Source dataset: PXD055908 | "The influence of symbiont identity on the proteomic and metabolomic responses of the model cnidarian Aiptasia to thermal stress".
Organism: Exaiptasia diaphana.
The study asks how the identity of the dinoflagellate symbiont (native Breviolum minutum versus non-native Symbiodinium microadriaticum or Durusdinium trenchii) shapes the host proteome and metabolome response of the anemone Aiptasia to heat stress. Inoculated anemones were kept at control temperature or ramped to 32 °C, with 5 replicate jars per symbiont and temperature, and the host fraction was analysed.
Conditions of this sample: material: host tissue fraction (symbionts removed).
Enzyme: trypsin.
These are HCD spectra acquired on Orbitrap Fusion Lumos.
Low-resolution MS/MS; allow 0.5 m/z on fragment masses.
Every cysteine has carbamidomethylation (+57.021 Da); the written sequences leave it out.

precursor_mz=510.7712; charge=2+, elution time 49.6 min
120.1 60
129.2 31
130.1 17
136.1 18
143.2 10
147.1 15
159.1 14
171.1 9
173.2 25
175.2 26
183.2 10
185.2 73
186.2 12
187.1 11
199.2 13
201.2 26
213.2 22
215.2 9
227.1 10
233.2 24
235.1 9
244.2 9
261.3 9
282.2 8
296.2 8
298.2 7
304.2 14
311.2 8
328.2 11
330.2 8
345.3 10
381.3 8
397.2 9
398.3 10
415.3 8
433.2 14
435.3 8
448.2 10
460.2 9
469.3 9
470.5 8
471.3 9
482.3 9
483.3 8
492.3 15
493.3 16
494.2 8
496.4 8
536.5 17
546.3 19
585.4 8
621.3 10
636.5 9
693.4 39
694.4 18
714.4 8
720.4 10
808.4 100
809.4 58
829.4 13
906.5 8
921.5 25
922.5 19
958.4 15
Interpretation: VLDFLEER - confident
Intensity explained: 48%
Bond coverage: 7 of 7
Protein match: Tight junction protein ZO-1-like (A0A913X555)
Location: 27-34
Species: Exaiptasia diaphana
Neutral mass: 1019.528 Da
Stretches of unproven order: none
Peak annotations: [(808.4, "y6"), (185.2, "a2"), (120.1, "imm F"), (809.4, "y6 iso1"), (693.4, "y5"), (175.2, "y1"), (921.5, "y7"), (213.2, "b2"), (546.3, "y4"), (922.5, "y7 iso1"), (694.4, "y5 iso1"), (304.2, "y2"), (433.2, "y3"), (328.2, "b3"), (415.3, "y3-18"), (311.2, "b3-17")]